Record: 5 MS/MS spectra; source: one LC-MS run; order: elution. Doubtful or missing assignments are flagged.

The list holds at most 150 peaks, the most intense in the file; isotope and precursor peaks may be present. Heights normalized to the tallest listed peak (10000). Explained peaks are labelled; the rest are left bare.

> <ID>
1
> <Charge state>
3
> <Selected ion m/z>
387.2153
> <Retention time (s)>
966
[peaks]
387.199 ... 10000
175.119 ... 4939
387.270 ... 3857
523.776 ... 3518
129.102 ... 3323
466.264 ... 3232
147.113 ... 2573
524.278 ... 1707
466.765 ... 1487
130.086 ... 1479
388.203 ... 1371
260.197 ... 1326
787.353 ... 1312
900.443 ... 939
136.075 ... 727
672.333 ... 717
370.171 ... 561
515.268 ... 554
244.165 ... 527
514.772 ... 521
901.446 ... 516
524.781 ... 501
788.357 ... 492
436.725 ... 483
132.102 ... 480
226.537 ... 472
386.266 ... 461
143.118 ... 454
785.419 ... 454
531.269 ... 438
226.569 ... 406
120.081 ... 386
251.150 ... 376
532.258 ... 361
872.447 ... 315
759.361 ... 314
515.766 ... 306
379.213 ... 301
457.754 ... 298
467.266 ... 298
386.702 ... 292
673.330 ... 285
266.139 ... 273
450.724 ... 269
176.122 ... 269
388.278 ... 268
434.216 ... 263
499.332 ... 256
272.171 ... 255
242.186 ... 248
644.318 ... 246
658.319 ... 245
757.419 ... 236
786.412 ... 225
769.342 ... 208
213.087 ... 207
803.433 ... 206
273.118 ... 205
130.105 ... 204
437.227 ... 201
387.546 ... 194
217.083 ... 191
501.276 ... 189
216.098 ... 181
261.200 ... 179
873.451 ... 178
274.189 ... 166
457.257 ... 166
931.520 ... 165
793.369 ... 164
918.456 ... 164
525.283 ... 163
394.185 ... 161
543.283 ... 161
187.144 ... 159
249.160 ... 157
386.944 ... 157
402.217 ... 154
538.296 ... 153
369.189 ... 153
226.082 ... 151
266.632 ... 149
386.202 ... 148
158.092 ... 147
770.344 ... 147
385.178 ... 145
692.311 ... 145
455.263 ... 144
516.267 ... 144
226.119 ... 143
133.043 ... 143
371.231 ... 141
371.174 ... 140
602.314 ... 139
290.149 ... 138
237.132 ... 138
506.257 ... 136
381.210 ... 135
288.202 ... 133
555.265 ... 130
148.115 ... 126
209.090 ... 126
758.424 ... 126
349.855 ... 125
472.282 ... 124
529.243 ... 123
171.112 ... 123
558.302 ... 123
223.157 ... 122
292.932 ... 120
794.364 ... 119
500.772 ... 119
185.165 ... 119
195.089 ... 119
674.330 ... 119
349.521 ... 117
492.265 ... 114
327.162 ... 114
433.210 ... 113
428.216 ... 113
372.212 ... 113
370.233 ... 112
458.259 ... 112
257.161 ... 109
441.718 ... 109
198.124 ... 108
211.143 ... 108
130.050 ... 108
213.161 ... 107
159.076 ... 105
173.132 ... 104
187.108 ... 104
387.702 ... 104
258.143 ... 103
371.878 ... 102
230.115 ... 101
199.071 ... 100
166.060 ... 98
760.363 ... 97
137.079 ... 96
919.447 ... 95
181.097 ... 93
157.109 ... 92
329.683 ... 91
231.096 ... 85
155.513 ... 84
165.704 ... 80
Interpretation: no reliable match

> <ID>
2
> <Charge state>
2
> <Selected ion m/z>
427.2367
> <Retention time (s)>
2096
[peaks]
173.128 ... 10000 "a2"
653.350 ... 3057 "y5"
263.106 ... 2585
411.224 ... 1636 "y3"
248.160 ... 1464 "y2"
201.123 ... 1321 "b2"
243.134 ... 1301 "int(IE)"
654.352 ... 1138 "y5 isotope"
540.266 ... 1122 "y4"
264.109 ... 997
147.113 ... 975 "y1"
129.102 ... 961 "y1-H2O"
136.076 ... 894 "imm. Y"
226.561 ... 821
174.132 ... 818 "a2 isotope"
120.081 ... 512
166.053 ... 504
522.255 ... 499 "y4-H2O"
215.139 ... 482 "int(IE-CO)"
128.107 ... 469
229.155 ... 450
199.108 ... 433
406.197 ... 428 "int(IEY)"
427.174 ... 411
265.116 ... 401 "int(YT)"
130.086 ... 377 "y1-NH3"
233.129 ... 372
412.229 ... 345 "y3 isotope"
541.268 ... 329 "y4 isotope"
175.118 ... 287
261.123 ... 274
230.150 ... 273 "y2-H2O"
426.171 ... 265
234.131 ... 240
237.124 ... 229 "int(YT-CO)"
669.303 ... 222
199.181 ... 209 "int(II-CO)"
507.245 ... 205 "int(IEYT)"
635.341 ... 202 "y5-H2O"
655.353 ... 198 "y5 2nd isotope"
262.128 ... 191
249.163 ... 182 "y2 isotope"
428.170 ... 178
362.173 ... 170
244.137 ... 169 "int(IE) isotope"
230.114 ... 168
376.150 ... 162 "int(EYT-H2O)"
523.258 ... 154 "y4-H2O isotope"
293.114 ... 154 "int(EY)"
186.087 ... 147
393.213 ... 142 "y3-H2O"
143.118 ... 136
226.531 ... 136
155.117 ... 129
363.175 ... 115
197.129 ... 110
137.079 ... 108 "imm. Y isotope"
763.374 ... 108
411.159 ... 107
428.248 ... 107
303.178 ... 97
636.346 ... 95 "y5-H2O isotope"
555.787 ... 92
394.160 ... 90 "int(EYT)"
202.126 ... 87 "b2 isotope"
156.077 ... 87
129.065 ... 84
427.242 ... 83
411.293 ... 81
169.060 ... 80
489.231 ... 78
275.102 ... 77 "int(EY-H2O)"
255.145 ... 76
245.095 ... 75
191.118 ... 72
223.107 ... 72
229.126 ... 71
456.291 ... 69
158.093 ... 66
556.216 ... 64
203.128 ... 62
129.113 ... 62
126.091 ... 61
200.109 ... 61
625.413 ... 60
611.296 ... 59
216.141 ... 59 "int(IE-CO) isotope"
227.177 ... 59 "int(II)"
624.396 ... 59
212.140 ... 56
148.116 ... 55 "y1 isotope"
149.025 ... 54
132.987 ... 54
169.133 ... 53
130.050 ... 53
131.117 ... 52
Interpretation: SIIEYTK, 0.95
PTMs: none; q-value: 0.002

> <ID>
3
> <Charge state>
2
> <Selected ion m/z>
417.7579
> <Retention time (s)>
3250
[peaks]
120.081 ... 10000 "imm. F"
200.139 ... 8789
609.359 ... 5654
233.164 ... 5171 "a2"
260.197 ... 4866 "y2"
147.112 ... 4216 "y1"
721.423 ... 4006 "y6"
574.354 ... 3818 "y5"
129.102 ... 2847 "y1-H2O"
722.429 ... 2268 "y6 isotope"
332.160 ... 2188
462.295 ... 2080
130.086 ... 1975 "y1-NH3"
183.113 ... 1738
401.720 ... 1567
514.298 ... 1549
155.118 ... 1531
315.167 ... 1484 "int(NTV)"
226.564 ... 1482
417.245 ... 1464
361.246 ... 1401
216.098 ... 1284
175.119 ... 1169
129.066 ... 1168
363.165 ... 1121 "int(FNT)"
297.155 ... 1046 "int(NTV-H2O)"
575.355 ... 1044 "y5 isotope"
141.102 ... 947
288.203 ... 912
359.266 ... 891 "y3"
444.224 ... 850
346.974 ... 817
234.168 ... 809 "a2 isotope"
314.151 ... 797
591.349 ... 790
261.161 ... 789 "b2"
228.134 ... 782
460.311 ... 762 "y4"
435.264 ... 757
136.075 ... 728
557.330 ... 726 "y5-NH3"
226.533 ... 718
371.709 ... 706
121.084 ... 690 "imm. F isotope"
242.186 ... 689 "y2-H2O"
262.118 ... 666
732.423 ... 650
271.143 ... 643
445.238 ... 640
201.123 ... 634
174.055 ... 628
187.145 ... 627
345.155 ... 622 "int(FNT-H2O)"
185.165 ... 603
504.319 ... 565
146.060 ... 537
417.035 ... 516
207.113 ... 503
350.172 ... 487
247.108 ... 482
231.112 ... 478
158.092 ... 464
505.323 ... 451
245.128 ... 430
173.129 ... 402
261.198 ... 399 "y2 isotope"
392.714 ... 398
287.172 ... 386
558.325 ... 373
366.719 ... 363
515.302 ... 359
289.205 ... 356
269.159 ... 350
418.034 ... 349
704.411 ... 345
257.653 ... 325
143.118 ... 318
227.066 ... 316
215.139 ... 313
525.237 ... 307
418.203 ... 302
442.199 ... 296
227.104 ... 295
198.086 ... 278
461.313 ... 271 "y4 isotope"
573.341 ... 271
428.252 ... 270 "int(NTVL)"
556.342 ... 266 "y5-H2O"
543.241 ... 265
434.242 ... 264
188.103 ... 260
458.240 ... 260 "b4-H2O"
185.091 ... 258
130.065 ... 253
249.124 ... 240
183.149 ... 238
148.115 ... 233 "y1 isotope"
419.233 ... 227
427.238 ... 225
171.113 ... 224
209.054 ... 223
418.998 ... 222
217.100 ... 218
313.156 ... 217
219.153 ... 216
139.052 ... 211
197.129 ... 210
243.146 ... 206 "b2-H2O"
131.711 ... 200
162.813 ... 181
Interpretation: LFNTVLK, 0.95
PTMs: none; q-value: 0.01

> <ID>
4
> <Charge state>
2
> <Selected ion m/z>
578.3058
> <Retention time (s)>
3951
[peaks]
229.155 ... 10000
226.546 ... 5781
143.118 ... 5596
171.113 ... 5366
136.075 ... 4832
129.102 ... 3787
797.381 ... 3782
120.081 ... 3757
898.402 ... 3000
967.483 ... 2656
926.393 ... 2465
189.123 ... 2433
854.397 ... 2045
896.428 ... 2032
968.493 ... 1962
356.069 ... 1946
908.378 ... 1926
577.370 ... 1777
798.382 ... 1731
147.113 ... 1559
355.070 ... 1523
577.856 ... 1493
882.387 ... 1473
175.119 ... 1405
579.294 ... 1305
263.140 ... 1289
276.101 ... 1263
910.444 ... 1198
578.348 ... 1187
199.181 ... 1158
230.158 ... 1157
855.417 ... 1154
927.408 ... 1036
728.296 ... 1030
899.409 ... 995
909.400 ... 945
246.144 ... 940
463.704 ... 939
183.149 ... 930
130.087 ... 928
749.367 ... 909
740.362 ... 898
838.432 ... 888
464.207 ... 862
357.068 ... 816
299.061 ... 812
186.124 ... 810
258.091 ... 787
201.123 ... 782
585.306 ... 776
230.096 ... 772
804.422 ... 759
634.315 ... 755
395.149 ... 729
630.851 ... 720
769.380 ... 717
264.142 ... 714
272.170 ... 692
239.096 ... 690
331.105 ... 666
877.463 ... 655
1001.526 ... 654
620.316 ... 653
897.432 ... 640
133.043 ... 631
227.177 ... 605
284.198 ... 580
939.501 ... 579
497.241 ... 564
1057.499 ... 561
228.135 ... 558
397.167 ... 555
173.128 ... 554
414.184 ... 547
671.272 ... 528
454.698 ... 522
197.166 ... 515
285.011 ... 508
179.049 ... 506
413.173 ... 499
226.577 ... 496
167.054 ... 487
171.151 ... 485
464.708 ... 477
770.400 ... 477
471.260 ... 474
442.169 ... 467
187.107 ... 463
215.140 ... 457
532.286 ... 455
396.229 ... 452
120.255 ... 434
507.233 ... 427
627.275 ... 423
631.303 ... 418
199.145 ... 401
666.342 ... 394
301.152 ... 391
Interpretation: no confident match

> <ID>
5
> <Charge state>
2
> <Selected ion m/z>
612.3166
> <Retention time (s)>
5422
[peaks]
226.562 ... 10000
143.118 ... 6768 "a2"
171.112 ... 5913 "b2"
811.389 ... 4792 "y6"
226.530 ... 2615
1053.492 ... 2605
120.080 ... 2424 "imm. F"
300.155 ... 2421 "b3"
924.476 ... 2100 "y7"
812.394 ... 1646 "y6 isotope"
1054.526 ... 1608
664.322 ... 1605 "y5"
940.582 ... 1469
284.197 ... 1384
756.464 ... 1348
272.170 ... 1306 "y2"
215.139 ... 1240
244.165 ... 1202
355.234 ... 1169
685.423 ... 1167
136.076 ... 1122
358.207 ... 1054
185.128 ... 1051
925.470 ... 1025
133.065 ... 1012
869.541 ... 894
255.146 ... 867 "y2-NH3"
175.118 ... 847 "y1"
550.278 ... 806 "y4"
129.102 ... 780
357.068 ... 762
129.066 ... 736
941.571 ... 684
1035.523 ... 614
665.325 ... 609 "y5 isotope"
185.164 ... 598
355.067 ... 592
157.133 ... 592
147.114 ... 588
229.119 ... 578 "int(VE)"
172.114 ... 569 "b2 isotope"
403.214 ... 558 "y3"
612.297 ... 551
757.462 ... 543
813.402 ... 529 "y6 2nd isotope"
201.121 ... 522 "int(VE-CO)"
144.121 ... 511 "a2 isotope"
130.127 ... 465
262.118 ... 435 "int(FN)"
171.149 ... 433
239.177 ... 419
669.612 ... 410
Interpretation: AVEIFNFMPR, 0.99
PTMs: none; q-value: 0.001
Another precursor seems to contribute: AVIALATLLNPK [z=2] - y1 = 147.114; y2 = 244.165; b3 = 284.197; b4 = 355.234; y3 = 358.207; y6 = 685.423; y7 = 756.464; y8 = 869.541; y9 = 940.582

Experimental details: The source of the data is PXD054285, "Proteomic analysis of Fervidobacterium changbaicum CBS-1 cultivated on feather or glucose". The biological material was derived from Fervidobacterium changbaicum. Comparative shotgun proteomics of the thermophilic bacterium Fervidobacterium changbaicum CBS-1 grown anaerobically on chicken feather or glucose as sole carbon source. Cellular proteome and exoproteome were analysed to find enzymes involved in feather keratin degradation. Conditions of this sample: strain: CBS-1; genome: CP026721. Proteins were subjected to digestion with trypsin. Spectra from Orbitrap Exploris 480.